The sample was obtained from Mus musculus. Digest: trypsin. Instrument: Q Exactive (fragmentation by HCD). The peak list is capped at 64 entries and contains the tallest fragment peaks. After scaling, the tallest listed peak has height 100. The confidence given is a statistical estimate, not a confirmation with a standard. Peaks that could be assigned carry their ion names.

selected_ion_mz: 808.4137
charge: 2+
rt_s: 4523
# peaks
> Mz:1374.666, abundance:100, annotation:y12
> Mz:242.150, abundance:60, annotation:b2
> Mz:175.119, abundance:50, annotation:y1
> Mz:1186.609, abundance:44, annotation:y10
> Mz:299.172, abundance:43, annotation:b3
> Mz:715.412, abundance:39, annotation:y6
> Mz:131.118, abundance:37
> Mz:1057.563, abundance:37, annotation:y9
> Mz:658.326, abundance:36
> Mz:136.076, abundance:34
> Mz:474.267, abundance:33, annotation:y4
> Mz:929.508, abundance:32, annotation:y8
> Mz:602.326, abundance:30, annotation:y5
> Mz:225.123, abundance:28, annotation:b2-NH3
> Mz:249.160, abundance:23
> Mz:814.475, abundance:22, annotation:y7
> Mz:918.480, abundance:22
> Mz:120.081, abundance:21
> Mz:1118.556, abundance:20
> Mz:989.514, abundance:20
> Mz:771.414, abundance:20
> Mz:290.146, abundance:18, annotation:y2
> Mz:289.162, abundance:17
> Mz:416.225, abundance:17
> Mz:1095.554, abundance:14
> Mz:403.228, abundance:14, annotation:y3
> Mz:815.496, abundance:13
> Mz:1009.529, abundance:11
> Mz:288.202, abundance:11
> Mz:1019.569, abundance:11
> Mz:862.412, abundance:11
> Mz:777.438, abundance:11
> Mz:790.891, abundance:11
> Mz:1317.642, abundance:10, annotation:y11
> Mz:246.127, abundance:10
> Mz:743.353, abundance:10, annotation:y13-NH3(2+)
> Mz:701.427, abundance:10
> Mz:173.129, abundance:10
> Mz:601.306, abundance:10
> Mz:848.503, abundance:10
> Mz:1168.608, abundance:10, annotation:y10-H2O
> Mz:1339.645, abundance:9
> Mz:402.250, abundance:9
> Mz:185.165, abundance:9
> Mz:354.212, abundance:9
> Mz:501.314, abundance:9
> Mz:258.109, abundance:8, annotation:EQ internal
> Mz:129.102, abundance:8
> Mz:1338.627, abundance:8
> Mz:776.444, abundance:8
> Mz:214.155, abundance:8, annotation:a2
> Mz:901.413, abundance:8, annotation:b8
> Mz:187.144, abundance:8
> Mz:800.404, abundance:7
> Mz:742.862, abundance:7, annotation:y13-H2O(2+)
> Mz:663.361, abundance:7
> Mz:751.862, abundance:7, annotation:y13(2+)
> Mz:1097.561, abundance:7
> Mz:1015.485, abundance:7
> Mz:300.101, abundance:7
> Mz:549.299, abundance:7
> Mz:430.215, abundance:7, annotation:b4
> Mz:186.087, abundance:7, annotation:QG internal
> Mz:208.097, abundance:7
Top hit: LQGMEQDVLQAIDR, 99%
Modified residues: none | Precursor error: +5.7 ppm | Share of listed intensity explained: 54% | From protein: NCK-interacting protein with SH3 domain (Nckipsd, Q9ESJ4) | Protein's organism: Mus musculus | Precursor neutral mass: 1614.813 Da